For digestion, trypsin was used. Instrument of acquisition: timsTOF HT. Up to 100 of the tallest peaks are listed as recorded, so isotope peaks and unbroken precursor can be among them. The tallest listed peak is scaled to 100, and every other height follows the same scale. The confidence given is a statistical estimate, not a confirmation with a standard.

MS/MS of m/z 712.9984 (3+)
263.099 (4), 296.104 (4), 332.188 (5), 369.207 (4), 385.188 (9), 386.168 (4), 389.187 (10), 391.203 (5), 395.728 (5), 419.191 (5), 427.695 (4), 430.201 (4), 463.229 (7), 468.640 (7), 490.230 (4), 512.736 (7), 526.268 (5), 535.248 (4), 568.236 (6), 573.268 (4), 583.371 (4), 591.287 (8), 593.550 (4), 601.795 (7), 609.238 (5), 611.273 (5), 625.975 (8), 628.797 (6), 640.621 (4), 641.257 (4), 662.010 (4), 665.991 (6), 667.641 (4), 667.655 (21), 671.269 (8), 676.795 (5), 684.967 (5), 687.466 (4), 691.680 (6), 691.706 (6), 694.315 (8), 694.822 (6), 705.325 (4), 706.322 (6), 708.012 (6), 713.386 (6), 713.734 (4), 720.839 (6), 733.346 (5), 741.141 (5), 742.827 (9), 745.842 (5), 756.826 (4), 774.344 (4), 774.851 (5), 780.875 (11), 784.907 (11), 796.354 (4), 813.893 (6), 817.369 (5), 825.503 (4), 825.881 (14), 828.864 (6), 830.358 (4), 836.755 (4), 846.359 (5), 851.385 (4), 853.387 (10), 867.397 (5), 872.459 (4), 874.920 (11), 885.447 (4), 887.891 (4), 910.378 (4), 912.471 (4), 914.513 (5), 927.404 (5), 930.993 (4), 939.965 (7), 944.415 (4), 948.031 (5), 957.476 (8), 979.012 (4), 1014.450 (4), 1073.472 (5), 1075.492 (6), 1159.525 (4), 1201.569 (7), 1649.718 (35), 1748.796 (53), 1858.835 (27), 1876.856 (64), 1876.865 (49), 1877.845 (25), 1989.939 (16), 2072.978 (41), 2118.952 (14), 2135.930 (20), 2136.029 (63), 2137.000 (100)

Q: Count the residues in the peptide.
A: 18 amino acid residues.

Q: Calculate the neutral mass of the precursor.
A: 2135.973 Da, found by subtracting 1.00728 from the m/z and multiplying the difference by 3.

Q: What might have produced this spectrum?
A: M[Oxidation]IQVFDGEKGYFDQMGQK [firm]

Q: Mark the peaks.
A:
  1876.856 y16
  1748.796 y15
  1649.718 y14
  1858.835 y16-H2O
  1877.845 y16 M+1
  1989.939 y17
  389.187 b3
  853.387 y7
  742.827 y13-H2O(2+)
  591.287 y5
  694.315 y12(2+)
  463.229 y4
  1201.569 y10
  828.864 b14-H2O(2+)
  706.322 y6
  694.822 y12(2+) M+1
  419.191 int. VFDG
  1073.472 y9
  332.188 y3
  490.230 int. QVFD

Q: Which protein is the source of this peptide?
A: DUF4292 domain-containing protein (D1631_06485, A0A3M7TG37), residues 96 to 113; number of other genes with the same peptide: 1.

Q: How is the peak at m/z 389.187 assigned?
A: Ion b3 is the peak at m/z 389.187: the first 3 residues (MIQ), charge 1+.

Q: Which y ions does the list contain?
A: y3, y4, y5, y6, y7, y9, y10, y12, y14, y15, y16 and y17.